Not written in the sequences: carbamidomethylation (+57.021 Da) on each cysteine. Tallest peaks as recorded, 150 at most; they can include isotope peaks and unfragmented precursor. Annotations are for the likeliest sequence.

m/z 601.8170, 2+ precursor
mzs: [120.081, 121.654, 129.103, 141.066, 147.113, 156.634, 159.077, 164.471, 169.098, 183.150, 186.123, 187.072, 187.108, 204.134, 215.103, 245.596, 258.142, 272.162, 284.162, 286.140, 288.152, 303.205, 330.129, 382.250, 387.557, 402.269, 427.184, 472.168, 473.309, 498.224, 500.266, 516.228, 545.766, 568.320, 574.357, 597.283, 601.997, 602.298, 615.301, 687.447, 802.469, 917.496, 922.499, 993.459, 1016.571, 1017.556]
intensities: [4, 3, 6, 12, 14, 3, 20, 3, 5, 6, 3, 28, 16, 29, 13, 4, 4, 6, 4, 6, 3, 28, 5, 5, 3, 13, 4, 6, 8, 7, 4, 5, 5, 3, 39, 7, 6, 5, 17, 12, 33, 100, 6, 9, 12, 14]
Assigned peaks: 917.496 -> y9, 574.357 -> y6, 802.469 -> y8, 204.134 -> y2, 187.072 -> b2, 303.205 -> y3, 159.077 -> a2, 187.108 -> y2-NH3, 147.113 -> y1, 402.269 -> y4, 215.103 -> int. DV, 687.447 -> y7, 1016.571 -> y10, 473.309 -> y5, 286.140 -> b3, 129.103 -> y1-H2O, 272.162 -> int. TAV, 330.129 -> int. DVD, 500.266 -> y10-NH3++, 258.142 -> a3, 186.123 -> y2-H2O
Top hit: ADVDDLTAVVGK
Reliability: near certain
Formula: C51H87N13O20 | Calculated mass: 1201.6190 Da | Error: +0.3 ppm | Explained intensity: 73% | Bond coverage: 10 of 11 | Protein's organism: Trichoplusia ni | Measured neutral mass: 1201.619 Da | Order taken from the database: A1-D2

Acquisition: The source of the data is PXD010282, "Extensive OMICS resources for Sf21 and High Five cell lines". The study covers Spodoptera frugiperda and Trichoplusia ni. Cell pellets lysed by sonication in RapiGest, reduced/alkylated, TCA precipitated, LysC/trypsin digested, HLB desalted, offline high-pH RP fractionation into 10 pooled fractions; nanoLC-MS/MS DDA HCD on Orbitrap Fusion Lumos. Recorded for this sample: strain: High Five; material: cells; extract: tryptic peptides, high pH reversed-phase prefractionated; method: MaxQuant Andromeda peak list, HCD FTMS. enzyme=trypsin. These are deconvoluted peaks, so an ion of higher charge, the precursor included, can appear at its 1+ m/z.